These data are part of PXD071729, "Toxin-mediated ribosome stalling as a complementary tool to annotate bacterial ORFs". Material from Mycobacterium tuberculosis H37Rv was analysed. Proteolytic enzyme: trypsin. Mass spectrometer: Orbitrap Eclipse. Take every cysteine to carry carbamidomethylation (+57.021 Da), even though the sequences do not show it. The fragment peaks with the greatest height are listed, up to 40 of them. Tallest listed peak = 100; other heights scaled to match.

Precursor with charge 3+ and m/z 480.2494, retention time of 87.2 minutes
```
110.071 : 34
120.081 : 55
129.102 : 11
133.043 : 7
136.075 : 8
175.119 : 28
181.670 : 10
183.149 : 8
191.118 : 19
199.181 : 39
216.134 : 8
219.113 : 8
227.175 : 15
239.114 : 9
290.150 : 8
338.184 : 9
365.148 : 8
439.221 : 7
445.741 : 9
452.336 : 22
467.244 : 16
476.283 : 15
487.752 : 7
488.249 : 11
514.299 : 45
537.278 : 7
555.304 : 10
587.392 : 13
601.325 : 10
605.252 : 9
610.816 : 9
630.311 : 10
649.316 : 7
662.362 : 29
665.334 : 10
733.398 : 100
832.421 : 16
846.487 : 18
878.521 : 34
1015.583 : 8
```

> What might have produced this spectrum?
AFFAAVVKDEADR - 99%

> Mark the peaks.
Imm-F	120.081
y1+	175.119
a2+	191.118
b2+	219.113
y2+	290.150
a3+	338.184
y10++	537.278
y5+	605.252
y11++	610.816
y7+	832.421